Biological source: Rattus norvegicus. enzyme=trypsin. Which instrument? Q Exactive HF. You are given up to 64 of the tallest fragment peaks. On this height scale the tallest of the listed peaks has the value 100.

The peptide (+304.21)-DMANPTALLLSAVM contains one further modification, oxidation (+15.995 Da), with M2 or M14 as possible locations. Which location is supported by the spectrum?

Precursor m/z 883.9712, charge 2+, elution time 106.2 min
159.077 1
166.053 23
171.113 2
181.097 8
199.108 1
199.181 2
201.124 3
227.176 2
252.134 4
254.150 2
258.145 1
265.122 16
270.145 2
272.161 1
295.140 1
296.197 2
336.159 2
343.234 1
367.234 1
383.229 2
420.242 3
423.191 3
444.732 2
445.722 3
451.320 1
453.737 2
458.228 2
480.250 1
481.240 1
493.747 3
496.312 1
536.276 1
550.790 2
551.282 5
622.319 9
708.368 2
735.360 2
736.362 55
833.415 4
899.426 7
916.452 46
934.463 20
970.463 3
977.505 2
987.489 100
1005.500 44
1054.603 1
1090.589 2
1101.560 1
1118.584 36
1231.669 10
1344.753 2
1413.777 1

Localization to M14 is in line with b4 at 736.362, b7 at 1005.500 and b8 at 1118.584; localization to M2 is not. Position of the modification: M14. Written out: (+304.21)-DMANPTALLLSAVM(+15.99).

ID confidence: high, 99%
Fragment annotation:
m/z 159.077: internal-SA
m/z 166.053: y1
m/z 171.113: internal-AV
m/z 181.097: internal-PT-H2O
m/z 199.108: internal-PT
m/z 199.181: internal-LL-CO
m/z 201.124: y2-CH4SO
m/z 227.176: internal-LL
m/z 252.134: internal-PTA-H2O
m/z 258.145: internal-SAV
m/z 265.122: y2
m/z 270.145: internal-PTA
m/z 272.161: y3-CH4SO
m/z 336.159: y3
m/z 383.229: internal-PTAL
m/z 420.242: b1
m/z 423.191: y4
m/z 496.312: internal-PTALL
m/z 536.276: y5
m/z 551.282: b2
m/z 622.319: b3
m/z 708.368: a4
m/z 736.362: b4
m/z 833.415: b5
m/z 916.452: b6-H2O
m/z 934.463: b6
m/z 977.505: a7
m/z 987.489: b7-H2O
m/z 1005.500: b7
m/z 1090.589: a8
m/z 1101.560: b8-NH3
m/z 1118.584: b8
m/z 1231.669: b9
m/z 1344.753: b10
m/z 1413.777: b11-H2O